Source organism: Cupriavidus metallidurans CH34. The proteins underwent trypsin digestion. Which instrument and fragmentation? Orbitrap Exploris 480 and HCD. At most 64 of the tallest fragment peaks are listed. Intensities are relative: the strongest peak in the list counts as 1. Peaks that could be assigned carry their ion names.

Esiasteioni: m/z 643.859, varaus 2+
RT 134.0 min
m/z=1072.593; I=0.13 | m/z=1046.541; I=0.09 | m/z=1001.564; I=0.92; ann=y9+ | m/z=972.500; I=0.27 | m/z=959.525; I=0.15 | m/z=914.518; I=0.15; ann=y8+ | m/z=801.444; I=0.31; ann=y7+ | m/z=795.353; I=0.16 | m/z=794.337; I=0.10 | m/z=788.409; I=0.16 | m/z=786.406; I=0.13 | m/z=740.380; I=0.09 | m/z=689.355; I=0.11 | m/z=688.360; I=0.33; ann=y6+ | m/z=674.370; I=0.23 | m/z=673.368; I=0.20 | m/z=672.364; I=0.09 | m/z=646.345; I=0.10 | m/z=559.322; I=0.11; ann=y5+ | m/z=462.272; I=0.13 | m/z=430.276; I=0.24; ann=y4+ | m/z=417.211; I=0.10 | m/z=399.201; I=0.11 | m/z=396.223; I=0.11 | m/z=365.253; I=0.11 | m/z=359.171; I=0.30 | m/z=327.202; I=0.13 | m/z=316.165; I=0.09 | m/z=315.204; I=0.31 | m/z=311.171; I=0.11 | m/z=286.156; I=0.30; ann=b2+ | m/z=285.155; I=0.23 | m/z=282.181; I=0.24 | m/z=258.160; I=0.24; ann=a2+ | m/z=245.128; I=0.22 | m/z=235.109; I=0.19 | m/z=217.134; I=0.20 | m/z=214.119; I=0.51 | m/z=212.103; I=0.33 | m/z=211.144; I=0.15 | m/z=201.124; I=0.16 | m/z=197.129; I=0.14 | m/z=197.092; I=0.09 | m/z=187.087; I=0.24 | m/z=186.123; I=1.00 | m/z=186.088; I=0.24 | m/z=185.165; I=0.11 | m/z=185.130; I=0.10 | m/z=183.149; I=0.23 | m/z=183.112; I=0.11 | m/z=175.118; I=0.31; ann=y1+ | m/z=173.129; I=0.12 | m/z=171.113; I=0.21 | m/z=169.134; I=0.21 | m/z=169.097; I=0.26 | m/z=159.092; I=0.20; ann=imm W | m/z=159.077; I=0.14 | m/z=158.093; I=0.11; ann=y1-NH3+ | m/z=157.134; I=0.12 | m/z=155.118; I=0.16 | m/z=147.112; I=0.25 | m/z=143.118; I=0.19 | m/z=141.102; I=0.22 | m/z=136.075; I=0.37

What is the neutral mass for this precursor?
1285.703 Da, calculated as (m/z − 1.00728) × 2.

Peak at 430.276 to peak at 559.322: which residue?
Spacing 129.046 -> glutamate (E), residue mass 129.043.

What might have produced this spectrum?
#1 VWSLLEEVVGR: 99%